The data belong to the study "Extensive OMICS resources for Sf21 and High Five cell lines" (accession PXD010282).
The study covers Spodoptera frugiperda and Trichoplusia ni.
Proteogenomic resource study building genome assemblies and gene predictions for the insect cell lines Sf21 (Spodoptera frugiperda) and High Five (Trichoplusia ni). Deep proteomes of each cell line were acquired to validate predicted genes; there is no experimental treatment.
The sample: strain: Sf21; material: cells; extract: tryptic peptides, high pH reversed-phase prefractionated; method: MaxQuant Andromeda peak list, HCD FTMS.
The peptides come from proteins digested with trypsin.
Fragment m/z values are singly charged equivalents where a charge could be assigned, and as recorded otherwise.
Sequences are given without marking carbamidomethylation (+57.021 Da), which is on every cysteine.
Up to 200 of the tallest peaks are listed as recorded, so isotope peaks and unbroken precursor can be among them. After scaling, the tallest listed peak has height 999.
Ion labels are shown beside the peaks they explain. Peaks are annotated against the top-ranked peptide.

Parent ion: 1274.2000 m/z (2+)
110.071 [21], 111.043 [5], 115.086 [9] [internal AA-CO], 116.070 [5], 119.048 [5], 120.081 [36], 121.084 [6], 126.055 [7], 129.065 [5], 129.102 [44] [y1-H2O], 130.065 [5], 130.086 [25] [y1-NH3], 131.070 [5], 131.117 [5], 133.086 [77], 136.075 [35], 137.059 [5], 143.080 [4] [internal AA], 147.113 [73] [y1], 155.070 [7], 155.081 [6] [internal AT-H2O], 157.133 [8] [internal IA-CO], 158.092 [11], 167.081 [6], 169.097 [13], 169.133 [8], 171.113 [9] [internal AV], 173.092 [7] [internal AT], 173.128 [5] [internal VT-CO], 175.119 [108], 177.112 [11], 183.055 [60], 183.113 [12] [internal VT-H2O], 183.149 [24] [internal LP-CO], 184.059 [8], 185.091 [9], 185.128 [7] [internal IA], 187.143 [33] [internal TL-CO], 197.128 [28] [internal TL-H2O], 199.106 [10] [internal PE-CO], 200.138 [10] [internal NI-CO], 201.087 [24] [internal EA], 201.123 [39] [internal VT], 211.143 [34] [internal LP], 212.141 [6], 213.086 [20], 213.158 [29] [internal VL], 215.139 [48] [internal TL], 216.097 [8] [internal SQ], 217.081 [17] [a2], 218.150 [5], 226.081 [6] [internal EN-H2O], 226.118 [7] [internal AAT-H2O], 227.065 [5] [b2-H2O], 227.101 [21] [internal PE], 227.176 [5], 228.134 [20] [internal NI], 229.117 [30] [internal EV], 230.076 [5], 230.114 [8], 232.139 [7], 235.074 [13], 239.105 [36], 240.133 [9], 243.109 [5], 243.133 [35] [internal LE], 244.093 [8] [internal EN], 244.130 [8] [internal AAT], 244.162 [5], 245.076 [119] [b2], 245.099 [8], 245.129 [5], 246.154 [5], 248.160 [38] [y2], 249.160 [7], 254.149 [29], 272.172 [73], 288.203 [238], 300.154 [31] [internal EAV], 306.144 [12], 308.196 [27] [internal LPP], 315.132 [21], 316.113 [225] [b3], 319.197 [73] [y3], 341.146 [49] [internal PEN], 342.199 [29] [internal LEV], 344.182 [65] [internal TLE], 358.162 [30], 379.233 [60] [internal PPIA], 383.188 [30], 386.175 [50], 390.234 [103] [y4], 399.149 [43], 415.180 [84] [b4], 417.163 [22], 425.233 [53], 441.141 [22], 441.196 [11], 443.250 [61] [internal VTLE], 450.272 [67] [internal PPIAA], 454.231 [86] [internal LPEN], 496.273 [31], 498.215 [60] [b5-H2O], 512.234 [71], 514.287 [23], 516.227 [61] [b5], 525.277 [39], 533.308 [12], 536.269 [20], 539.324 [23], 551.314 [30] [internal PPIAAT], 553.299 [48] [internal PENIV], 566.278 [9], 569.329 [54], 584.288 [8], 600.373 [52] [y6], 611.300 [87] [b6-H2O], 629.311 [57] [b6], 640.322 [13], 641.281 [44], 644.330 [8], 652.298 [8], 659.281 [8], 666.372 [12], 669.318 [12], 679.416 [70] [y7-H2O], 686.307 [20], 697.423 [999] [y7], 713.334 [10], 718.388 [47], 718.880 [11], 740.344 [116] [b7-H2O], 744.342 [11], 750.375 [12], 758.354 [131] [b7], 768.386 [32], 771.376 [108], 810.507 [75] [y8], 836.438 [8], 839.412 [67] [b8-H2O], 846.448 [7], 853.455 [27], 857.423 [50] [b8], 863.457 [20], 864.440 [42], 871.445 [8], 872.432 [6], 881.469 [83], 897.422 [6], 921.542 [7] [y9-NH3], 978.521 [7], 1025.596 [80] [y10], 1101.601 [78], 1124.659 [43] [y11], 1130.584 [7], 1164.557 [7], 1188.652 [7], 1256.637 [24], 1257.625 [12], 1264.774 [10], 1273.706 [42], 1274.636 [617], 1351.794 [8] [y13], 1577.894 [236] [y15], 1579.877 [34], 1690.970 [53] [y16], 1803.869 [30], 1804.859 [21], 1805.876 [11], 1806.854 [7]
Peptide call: DEAVTLEVLPENIVSQLPPIAATK, probability 99%
Mods: none
Chemical formula: C114H191N27O38
Theoretical neutral mass: 2546.3843 Da
Precursor mass error: +0.4 ppm
Explained intensity: 58%
Protein match: U3 small nucleolar RNA-associated protein 4 homolog (LOC118281741, A0A9R0F7H1)
Protein positions: 680-703
Organism: Spodoptera frugiperda
Neutral mass: 2546.385 Da
Residues the ladder does not order: D1-E2, P10-E11, N12-I13, S15-Q16, P19-I20